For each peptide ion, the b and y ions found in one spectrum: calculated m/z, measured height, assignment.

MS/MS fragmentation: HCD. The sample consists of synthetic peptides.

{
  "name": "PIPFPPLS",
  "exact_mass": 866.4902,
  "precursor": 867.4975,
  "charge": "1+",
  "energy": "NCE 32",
  "ms2": [[211.144, 80, "b2"], [308.197, 100, "b3"], [316.187, 60, "y3"], [413.239, 1000, "y4"], [455.265, 30, "b4"], [552.318, 40, "b5"], [560.308, 20, "y5"], [657.361, 90, "y6"], [762.455, 20, "b7"]]
}

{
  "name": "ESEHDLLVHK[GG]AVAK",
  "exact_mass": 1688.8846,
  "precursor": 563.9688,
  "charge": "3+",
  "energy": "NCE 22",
  "ms2": [[147.113, 100, "y1"], [218.150, 40, "y2"], [384.230, 230, "y6++"], [388.255, 70, "y4"], [433.764, 60, "y7++"], [530.757, 70, "b9++"], [546.848, 90, "y9++"], [604.362, 80, "y10++"], [630.393, 120, "y5"], [672.891, 190, "y11++"], [687.344, 1000, "b11++"], [736.878, 140, "b12++"], [737.412, 200, "y12++"], [767.452, 80, "y6"], [772.397, 220, "b13++"], [824.378, 90, "b7"], [923.447, 80, "b8"]]
}

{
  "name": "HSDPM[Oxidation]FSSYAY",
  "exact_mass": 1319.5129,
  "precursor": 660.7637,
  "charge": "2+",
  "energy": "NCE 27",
  "ms2": [[182.081, 1000, "y1"], [253.118, 620, "y2"], [292.610, 110, "b5++"], [340.125, 150, "b3"], [366.145, 410, "b6++"], [409.661, 340, "b7++"], [416.182, 50, "y3"], [453.177, 30, "b8++"], [503.214, 60, "y4"], [534.708, 30, "b9++"], [570.227, 20, "b10++"], [584.213, 500, "b5"], [590.246, 30, "y5"], [731.282, 340, "b6"], [737.314, 30, "y6"], [818.314, 260, "b7"], [905.346, 530, "b8"], [1068.409, 560, "b9"], [1139.446, 400, "b10"]]
}

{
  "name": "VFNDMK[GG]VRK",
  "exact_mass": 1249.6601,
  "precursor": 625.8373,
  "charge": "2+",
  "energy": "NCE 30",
  "ms2": [[147.113, 100, "y1"], [247.144, 280, "b2"], [303.214, 120, "y2"], [361.187, 30, "b3"], [388.234, 60, "y5++"], [402.282, 110, "y3"], [445.747, 70, "y6++"], [476.214, 90, "b4"], [502.769, 530, "y7++"], [576.303, 930, "y8++"], [644.420, 210, "y4"], [775.461, 320, "y5"], [849.392, 50, "b6"], [890.488, 360, "y6"], [1004.531, 1000, "y7"], [1104.562, 40, "b8"], [1151.599, 140, "y8"]]
}

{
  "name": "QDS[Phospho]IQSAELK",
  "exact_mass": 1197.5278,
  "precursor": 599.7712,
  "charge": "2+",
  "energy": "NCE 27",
  "ms2": [[147.113, 260, "y1"], [244.093, 100, "b2"], [260.197, 290, "y2"], [389.239, 130, "y3"], [411.091, 30, "b3"], [478.228, 70, "y8++"], [535.742, 1000, "y9++"], [547.309, 690, "y5"], [675.367, 760, "y6"], [788.451, 90, "y7"], [955.450, 90, "y8"], [1070.477, 140, "y9"]]
}

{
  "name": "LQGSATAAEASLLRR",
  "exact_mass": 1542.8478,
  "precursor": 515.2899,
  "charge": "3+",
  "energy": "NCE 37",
  "ms2": [[175.119, 240, "y1"], [242.150, 140, "b2"], [299.171, 20, "b3"], [358.232, 100, "y6++"], [422.754, 30, "y7++"], [458.272, 70, "y8++"], [493.791, 160, "y9++"], [544.315, 190, "y10++"], [579.833, 90, "y11++"], [623.349, 150, "y12++"], [644.420, 20, "y5"], [651.860, 1000, "y13++"], [715.457, 60, "y6"], [715.889, 180, "y14++"], [844.500, 30, "y7"], [915.537, 50, "y8"], [986.574, 40, "y9"]]
}